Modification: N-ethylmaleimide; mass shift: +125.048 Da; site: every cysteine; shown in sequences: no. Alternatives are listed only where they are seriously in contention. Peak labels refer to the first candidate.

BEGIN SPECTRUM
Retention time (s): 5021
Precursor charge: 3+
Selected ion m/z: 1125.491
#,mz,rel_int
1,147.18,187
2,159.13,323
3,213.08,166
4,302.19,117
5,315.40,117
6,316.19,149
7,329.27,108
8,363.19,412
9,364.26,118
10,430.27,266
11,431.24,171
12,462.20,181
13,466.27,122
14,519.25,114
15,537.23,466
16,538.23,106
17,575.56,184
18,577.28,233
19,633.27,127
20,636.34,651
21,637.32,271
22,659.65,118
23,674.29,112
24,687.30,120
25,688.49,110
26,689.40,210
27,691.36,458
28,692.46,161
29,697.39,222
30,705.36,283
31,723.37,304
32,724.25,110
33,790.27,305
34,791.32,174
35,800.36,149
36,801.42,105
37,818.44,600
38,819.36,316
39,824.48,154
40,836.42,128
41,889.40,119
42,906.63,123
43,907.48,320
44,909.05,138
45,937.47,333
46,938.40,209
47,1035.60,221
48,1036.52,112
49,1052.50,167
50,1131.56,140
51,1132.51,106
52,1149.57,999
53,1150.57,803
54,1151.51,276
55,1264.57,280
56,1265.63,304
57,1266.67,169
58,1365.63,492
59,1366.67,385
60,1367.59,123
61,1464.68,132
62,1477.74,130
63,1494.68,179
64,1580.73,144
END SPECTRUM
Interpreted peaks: 147.18 = y_1 +K; 363.19 = y_3 +SE; 462.20 = y_4 +V; 577.28 = y_5 +D; 691.36 = y_6 +N; 937.47 = y_8 +FV; 1052.50 = y_9 +D; 1149.57 = y_10 +P; 1264.57 = y_11 +D; 1365.63 = y_12 +T; 1494.68 = y_13 +E; 329.27 = b_4; 466.27 = b_5 +H; 537.23 = b_6 +A; 636.34 = b_7 +V; 723.37 = b_8 +S; 836.42 = b_9 +I; 907.48 = b_10 +A; 1035.60 = b_11 +Q; 1265.63 = b_13 +DD; 697.39 = b_15++ +AG; 1464.68 = b_16 +A; 674.29 = y_6-NH3; 1131.56 = y_10-H2O; 1477.74 = y_13-NH3; 519.25 = b_6-H2O; 705.36 = b_8-H2O; 818.44 = b_9-H2O; 575.56 = y_10++ or b_12++; 633.27 = b_13++ or y_11++; 790.27 = y_7 or b_17++; 889.40 = b_10-H2O or y_15-H2O++; 159.13 = imm. W; 364.26 = y_3 M+1; 538.23 = b_6 M+1; 637.32 = b_7 M+1; 692.46 = y_6 M+1; 724.25 = b_8 M+1; 819.36 = b_9-H2O M+1; 938.40 = y_8 M+1; 1036.52 = b_11 M+1; 1266.67 = b_13 M+1; 1366.67 = y_12 M+1
Peptide: [Acetyl]-ASAGHAVSIAQDDAGADDWETDPDFVNDVSEK
Assignment confidence: 0.65
Runners-up: something else (prob. 0.35)
Precursor neutral mass: 3373.451 Da

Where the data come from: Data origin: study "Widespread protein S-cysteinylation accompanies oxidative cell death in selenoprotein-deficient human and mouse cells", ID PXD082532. The study covers Homo sapiens and Mus musculus. Enzyme used for proteolysis: trypsin. MS/MS on Orbitrap Fusion Lumos, fragmentation by HCD. Low-resolution MS/MS; allow 0.5 m/z on fragment masses.